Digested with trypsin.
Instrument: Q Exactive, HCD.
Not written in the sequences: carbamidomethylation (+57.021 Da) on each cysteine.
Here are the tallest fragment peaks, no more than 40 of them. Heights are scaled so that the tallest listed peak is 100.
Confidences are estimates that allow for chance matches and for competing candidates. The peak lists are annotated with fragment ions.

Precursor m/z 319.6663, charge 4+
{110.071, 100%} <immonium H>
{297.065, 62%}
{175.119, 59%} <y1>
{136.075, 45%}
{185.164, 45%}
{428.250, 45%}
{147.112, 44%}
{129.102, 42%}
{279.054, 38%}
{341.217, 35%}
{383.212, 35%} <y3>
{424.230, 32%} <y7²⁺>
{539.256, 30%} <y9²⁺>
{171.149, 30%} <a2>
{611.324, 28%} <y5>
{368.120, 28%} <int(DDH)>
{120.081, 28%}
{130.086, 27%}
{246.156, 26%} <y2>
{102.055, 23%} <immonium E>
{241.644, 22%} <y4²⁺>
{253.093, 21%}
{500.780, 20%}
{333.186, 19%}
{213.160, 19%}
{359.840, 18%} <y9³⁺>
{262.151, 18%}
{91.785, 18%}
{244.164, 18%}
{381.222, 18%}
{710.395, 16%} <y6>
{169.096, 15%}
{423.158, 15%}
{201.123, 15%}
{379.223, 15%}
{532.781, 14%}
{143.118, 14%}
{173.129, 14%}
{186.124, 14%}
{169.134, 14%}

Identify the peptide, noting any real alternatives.
VVDDHVEVHAR, probability 0.99

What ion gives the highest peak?
m/z 110.071: immonium H, the immonium ion of histidine.

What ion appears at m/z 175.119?
The annotation at m/z 175.119 is y1, which stands for the last residue (R), charge 1+.

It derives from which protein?
Heat shock protein beta-6 (Hspb6, Q5EBG6), residues 92 to 102.